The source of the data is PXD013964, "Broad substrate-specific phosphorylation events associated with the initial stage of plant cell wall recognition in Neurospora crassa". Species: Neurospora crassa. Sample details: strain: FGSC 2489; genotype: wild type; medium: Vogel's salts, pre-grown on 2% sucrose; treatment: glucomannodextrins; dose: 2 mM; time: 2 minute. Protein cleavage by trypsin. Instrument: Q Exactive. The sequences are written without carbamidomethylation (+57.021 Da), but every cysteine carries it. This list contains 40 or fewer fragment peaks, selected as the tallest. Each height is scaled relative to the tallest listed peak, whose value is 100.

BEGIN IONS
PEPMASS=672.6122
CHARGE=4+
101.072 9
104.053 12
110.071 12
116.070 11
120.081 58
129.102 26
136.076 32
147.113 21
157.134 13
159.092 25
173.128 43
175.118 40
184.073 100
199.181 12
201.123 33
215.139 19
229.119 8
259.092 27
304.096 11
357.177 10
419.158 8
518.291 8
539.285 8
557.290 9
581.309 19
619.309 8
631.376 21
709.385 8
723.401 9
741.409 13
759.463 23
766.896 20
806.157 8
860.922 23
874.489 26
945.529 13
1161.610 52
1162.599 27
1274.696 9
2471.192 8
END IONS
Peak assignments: 175.118 -> y1, 518.291 -> y4, 631.376 -> y5, 759.463 -> y6, 874.489 -> y7, 945.529 -> y8, 1161.610 -> y10, 581.309 -> y10(2+), 1274.696 -> y11, 709.385 -> y12(2+), 766.896 -> y13(2+), 860.922 -> y15(2+), 201.123 -> b2, 557.290 -> b5, 741.409 -> b7, 539.285 -> b5-18, 723.401 -> b7-18, 173.128 -> a2, 215.139 -> int(LT), 229.119 -> int(DI), 259.092 -> int(DE(+14.02)), 304.096 -> int(GMD), 357.177 -> int(LQD), 101.072 -> imm Q, 104.053 -> imm M
Leading candidate: SLQDIIAILGMDE(+14.02)LSEADKLTVE(+14.02)R
Estimated probability: 85%
Lower-ranked matches: SLQDIIAILGMD(+14.02)ELSEADKLTVE(+14.02)R [5%]
The site of the modification is ambiguous.
Elemental formula: C116H199N29O41S; Explained intensity: 56%; Bonds covered: 14 of 23; Precursor neutral mass: 2686.420 Da